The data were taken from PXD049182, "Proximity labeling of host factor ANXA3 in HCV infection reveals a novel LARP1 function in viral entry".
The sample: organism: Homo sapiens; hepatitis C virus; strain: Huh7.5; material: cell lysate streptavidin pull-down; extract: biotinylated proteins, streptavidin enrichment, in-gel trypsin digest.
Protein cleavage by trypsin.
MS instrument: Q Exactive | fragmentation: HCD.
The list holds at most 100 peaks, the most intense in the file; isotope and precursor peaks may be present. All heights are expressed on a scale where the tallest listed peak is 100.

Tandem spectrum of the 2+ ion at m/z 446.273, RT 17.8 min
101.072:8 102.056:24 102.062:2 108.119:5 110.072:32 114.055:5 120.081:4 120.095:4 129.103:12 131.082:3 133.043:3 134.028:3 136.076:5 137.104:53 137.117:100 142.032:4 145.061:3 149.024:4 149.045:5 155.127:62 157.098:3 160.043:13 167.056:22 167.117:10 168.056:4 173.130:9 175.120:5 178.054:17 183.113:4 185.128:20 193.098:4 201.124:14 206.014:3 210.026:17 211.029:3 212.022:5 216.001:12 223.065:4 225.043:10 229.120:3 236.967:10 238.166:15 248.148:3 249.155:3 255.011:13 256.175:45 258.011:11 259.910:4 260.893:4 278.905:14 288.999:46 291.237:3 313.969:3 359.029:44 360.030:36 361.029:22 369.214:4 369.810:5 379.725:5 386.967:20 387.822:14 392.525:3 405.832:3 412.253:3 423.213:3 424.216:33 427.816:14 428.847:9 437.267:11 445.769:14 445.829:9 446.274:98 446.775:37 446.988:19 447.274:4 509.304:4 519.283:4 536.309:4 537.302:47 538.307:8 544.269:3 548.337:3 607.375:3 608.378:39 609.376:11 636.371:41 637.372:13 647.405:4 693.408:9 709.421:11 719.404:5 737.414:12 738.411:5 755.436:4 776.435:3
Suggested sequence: R[Label:13C(6)15N(4)]QELVTK[Label:13C(6)15N(2)], high, 95%
Modifications: a heavy SILAC label on R1 and a heavy SILAC label on K7
Explained intensity: 48%
Source protein: Dolichyl-diphosphooligosaccharide--protein glycosyltransferase subunit 1 (RPN1, P04843)
Position in protein: 593-599
Neutral mass: 890.531 Da
Ion assignments:
101.07: Q immonium
102.06: E immonium
137.12: y1-18
155.13: y1
238.17: y2-18
256.18: y2
369.21: b6^2
424.22: b3
437.27: p-18^2
446.27: p^2
446.78: p^2 iso1
447.27: p^2 iso2
509.30: a4
537.30: b4
538.31: b4 iso1
608.38: a5
609.38: a5 iso1
636.37: b5
637.37: b5 iso1
709.42: a6
719.40: b6-18
737.41: b6
738.41: b6 iso1